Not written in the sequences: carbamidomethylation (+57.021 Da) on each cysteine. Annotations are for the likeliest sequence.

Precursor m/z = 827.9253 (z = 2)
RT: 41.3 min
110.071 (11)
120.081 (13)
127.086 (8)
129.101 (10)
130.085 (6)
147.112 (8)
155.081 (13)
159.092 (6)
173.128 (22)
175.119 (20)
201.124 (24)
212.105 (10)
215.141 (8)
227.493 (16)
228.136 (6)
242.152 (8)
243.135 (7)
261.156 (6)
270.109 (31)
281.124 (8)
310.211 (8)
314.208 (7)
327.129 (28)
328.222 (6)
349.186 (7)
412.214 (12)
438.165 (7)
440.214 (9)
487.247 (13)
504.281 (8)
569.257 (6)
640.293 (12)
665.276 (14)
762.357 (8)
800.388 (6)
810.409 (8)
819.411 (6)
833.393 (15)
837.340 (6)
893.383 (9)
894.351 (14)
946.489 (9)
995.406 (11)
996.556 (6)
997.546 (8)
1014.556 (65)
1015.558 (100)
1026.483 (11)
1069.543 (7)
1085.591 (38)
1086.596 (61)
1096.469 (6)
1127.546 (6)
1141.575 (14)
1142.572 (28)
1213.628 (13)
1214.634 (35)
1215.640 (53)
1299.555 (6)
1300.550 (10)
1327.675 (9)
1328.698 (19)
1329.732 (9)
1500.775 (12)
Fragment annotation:
y_1 175.119
y_4 504.281
y_9 1014.556
y_10 1085.591
y_11 1214.634
b_2 155.081
b_3 212.105
b_4 327.129
b_5 440.214
b_6 569.257
b_7 640.293
y_4-NH3 487.247
y_9-H2O 996.556
a_2 127.086
internal PGD 270.109
y_9 iso1 1015.558
y_10 iso1 1086.596
y_11 iso1 1215.640
Leading candidate: GPGDLEAPSNLVLSER as its M+1 isotope
Reliability: 90%
Runners-up: none
Formula: C70H116N20O26
Cleavages seen: 8 of 15
Observed mass: 1653.836 Da (M+1 peak)

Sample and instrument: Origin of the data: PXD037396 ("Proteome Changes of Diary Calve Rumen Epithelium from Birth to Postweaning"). The analysed material came from Bos taurus. enzyme=trypsin. Mass spectrometer: Q Exactive HF. Fragmentation method: HCD.